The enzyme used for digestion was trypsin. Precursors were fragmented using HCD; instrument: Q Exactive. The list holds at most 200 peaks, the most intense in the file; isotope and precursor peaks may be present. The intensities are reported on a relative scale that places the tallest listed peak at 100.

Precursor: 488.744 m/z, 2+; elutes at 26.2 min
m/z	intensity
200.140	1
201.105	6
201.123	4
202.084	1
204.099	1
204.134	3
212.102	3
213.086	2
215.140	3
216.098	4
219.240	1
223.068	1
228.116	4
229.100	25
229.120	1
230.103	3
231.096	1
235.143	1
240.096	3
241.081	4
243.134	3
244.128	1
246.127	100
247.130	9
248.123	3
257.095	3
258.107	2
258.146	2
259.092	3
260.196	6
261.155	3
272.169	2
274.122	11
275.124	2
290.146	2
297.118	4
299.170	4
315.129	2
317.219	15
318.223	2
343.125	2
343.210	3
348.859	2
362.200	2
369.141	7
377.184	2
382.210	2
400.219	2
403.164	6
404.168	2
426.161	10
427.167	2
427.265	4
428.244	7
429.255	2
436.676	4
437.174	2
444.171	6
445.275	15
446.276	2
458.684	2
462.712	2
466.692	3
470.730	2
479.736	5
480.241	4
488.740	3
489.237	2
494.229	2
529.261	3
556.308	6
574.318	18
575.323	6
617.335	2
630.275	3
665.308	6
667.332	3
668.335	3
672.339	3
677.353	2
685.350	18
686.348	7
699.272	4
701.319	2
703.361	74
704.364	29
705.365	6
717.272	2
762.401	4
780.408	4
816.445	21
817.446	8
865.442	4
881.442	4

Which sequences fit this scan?
1) C[Carbamidomethyl]LEEQGLK, 99%

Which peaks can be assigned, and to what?
internal-LE-CO at 215.140 | internal-EE-CO at 231.096 | internal-EQ-H2O at 240.096 | internal-EE-H2O at 241.081 | internal-LE at 243.134 | a2+ at 246.127 | a2+ iso1 at 247.130 | internal-EQ at 258.107 | internal-EE at 259.092 | y2+ at 260.196 | b2+ at 274.122 | b2+ iso1 at 275.124 | internal-EQG-H2O at 297.118 | internal-QGL at 299.170 | internal-EQG at 315.129 | y3+ at 317.219 | y3+ iso1 at 318.223 | b3+ at 403.164 | b3+ iso1 at 404.168 | y4-H2O+ at 427.265 | internal-EEQG at 444.171 | y4+ at 445.275 | y4+ iso1 at 446.276 | precursor-H2O++ at 479.736 | precursor-H2O++ iso1 at 480.241 | precursor++ at 488.740 | y5-H2O+ at 556.308 | y5+ at 574.318 | y5+ iso1 at 575.323 | y6-H2O+ at 685.350 | y6-H2O+ iso1 at 686.348 | b6-H2O+ at 699.272 | y6+ at 703.361 | y6+ iso1 at 704.364 | y6+ iso2 at 705.365 | y7+ at 816.445 | y7+ iso1 at 817.446